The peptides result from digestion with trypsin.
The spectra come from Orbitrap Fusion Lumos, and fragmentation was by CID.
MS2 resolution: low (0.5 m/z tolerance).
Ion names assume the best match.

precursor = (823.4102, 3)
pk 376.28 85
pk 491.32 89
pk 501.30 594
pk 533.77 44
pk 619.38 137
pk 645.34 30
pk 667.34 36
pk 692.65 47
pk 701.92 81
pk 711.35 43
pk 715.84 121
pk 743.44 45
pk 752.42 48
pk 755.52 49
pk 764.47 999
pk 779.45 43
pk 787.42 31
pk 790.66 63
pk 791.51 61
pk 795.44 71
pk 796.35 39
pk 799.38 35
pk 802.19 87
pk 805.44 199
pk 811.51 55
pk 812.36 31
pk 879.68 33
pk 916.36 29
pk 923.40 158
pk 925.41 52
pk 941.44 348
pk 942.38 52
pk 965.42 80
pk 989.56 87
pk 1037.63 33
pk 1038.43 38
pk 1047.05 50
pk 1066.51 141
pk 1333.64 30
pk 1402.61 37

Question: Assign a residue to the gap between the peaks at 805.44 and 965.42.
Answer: Gap 159.98: cysteine (C) with carbamidomethylation, residue mass 160.03.

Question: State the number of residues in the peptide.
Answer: It contains 19 residues.

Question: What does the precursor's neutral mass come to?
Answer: By the relation M = (m/z − 1.00728) × 3, M is 2467.209 Da.

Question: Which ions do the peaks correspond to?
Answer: 376.28 = y1+, 491.32 = y2+, 619.38 = y3+, 805.44 = y4+, 965.42 = y5+, 1066.51 = y6+, 533.77 = y6++, 1333.64 = y9+, 667.34 = y9++, 715.84 = y10++, 764.47 = y11++, 879.68 = y13++, 711.35 = b6+, 941.44 = b8+, 645.34 = b12++, 1402.61 = b13+, 701.92 = b13++, 752.42 = b14++, 925.41 = b16++, 989.56 = b17++, 1047.05 = b18++, 787.42 = y4-H2O+, 755.52 = y11-H2O++, 923.40 = b8-H2O+, 942.38 = b8+ isotope

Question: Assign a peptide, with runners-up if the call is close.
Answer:
- ELHM(ox)LATEPPPGITC(cam)WQDK(tmt) [high]

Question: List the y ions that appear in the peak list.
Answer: y1, y2, y3, y4, y5, y6, y9, y10, y11 and y13.